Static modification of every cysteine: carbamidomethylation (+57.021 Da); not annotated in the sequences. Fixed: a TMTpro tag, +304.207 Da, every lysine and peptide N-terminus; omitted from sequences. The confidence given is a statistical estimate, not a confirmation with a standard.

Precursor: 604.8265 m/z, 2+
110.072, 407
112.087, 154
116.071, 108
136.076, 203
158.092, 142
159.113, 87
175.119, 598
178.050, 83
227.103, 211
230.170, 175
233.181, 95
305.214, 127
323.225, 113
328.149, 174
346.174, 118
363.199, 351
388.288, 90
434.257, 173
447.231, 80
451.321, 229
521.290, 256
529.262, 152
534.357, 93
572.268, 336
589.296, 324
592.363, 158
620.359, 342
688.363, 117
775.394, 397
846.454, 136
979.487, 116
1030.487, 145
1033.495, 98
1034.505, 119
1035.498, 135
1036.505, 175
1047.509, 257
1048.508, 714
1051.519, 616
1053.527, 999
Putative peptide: ESVPETSR (99%)
Precursor mass error: +1.3 ppm
Explained intensity: 42%
Cleavages seen: 5 of 7
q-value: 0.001
Precursor neutral mass: 1207.638 Da
Annotation: imm R-NH3 = 112.087; y1-NH3 = 158.092; y1 = 175.119; tag ion = 305.214; PET internal = 328.149; y3-NH3 = 346.174; y3 = 363.199; b1 = 434.257; b2 = 521.290; y5-NH3 = 572.268; y5 = 589.296; a3 = 592.363; b3 = 620.359; y6 = 688.363; y7 = 775.394; b5 = 846.454

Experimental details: The origin of the sample is Homo sapiens. PC3 cells treated with gemfibrozil or DMSO, heat-challenged at several temperatures, soluble proteins digested, TMT16 labelled and pooled per temperature, fractionated offline, analysed on a Q Exactive. Proteolytic enzyme: trypsin. Instrument: Q Exactive; fragmentation: HCD.